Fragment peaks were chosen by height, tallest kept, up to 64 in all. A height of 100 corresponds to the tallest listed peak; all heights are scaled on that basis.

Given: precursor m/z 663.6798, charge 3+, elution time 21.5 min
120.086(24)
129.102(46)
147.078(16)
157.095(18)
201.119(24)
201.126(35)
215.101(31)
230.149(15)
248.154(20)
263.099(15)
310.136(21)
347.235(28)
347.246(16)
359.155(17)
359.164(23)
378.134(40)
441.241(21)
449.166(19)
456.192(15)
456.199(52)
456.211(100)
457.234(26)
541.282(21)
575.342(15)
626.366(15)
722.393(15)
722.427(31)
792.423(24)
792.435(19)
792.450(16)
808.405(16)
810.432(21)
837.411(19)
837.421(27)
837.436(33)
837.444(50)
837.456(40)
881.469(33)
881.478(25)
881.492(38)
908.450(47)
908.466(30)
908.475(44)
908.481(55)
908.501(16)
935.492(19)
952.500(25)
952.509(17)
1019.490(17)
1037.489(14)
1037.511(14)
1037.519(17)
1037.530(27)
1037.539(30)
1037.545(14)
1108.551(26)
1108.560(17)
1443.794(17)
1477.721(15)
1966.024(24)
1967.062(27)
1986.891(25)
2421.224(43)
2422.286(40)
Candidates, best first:
- VDVKPSPSAAEADFDIVTK | fairly high
Formula: C88H141N21O31; Monoisotopic mass: 1988.0102 Da; Matched intensity: 33%; Backbone bonds with an ion: 8 of 18; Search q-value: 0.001; Precursor neutral mass: 1988.018 Da; Residues whose order the peaks leave open: V1-D2, V3-S8, D13-F14, D15-I16, V17-K19
Peak labels:
mz,ion
129.102,y(1)-H2O
215.101,b(2)
230.149,y(2)-H2O
347.235,y(3)
359.155,internal SAAE
441.241,b(9)++
449.166,internal ADFD
456.211,internal PSAAE
541.282,b(11)++
575.342,y(5)
792.423,b(8)-H2O
810.432,b(8)
837.436,y(7)
881.469,b(9)
908.475,y(8)
935.492,b(10)-NH3
952.509,b(10)
1019.490,y(9)-H2O
1037.511,y(9)
1108.551,y(10)

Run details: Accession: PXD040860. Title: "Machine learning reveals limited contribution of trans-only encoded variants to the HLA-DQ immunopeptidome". The sample was sourced from Homo sapiens. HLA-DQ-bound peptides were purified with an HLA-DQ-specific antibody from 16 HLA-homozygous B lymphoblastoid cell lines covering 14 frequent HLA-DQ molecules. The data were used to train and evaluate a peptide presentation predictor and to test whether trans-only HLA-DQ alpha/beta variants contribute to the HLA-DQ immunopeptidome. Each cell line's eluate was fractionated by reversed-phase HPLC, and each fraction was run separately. The peptides under study were measured in the absence of a protease digestion step. The measurements were made on TripleTOF 5600.